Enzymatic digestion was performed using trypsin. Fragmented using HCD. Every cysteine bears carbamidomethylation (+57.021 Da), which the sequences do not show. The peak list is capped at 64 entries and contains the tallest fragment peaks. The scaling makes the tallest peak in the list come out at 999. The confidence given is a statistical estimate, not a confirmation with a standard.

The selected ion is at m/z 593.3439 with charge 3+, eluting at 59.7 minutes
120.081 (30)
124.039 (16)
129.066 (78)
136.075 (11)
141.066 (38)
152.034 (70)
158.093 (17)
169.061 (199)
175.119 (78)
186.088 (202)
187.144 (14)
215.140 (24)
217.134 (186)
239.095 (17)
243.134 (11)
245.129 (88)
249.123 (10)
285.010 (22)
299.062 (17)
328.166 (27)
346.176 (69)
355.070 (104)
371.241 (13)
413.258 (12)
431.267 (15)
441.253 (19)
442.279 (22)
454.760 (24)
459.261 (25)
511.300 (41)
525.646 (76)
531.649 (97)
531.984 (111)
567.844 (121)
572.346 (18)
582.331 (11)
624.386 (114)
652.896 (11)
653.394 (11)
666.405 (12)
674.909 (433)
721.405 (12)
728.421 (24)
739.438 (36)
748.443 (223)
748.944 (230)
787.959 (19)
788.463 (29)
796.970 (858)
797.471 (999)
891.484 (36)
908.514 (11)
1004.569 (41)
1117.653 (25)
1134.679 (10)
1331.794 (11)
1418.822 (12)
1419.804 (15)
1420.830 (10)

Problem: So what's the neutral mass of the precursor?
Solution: Mass (neutral) 1777.010 Da, computed as (m/z − 1.00728) × 3.

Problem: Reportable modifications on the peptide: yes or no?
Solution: No, nothing to report.

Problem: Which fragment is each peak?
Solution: 175.119 (y1+), 371.241 (y3+), 442.279 (y4+), 908.514 (y7+), 454.760 (y7++), 511.300 (y8++), 1134.679 (y9+), 567.844 (y9++), 624.386 (y10++), 674.909 (y11++), 748.443 (y12++), 796.970 (y13++), 531.649 (y13+++), 186.088 (b2+), 728.421 (y6-NH3+), 891.484 (y7-NH3+), 1004.569 (y8-NH3+), 1117.653 (y9-NH3+), 1331.794 (y11-NH3+), 739.438 (y12-H2O++), 787.959 (y13-H2O++), 788.463 (y13-NH3++), 169.061 (b2-NH3+), 158.093 (a2+), 187.144 (int. TI-CO), 215.140 (int. TI), 217.134 (int. PF-CO), 245.129 (int. PF), 249.123 (int. FT), 328.166 (int. PFT-H2O), 346.176 (int. PFT), 459.261 (int. PFTI), 572.346 (int. PFTII), 120.081 (immonium F), 136.075 (immonium Y), 531.984 (y13+++ isotope), 748.944 (y12++ isotope), 797.471 (y13++ isotope)

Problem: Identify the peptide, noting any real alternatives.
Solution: GQPFTIILYFRAPVR (confidence 99%)